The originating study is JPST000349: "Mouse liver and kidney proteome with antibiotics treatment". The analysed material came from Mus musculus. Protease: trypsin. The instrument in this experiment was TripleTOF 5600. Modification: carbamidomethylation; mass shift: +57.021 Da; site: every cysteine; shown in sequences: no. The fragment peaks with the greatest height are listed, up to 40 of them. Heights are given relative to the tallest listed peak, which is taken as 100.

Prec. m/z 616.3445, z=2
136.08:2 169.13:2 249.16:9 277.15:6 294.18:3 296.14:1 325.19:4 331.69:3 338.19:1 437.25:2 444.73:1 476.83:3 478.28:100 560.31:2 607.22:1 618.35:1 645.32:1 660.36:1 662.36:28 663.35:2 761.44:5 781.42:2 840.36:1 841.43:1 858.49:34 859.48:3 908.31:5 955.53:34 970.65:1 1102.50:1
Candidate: LYPPVPQVYR, probability 99%
Elemental formula: C60H90N14O14; Calculated monoisotopic mass: 1230.6761 Da; Precursor mass error: -1.3 ppm; Backbone bonds with an ion: 5 of 9; Measured neutral mass: 1230.674 Da; Stretches of unproven order: L1-Y2, P6-Q7, V8-R10
Peak identities: 249.16 a2, 277.15 b2, 294.18 internal PPV, 325.19 internal VPQ, 437.25 y3, 478.28 y8++, 662.36 y5, 761.44 y6, 858.49 y7, 955.53 y8